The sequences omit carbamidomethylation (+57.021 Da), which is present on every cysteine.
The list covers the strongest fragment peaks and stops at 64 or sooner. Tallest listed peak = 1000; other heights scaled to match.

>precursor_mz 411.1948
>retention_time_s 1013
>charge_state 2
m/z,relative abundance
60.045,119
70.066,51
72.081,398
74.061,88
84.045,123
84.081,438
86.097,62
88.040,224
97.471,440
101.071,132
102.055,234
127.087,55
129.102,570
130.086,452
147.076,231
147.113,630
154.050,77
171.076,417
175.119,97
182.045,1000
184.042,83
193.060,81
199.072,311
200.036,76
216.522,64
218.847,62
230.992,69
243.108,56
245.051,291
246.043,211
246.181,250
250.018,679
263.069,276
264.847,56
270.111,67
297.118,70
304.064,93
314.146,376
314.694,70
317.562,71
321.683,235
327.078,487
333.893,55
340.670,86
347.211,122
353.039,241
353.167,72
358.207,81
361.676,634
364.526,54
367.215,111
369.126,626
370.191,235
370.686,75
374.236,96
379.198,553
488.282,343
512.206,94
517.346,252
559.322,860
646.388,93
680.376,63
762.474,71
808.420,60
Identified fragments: 147.11 = y1 +K; 246.18 = y2 +V; 374.24 = y3 +Q; 488.28 = y4 +N; 559.32 = y5 +A; 263.07 = b2 +DM[Oxidation]; 129.10 = y1-H2O; 130.09 = y1-NH3; 199.07 = b2-CH4SO; 512.21 = b5-CH4SO; 88.04 = a1; 379.20 = precursor-CH4SO 2+; 314.15 = int. ANQ; 72.08 = imm(V); 84.05 = imm(Q-NH3); 84.08 = imm(K-NH3); 101.07 = imm(Q)
What it could be:
  DM[Oxidation]ANQVK: 99%
Theoretical neutral mass: 820.3749 Da | Mass error: +0.2 ppm | Explained intensity: 42% | Bond coverage: 5 of 6 | Taxon: Mus musculus | Order not fixed by the main ion series: D1-M2

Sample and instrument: This one is from Mus musculus. Recorded for this sample: genotype: wild type. The protein sample was treated with trypsin for digestion. The peptide ions were fragmented by HCD; the mass spectrometer was Q Exactive Plus.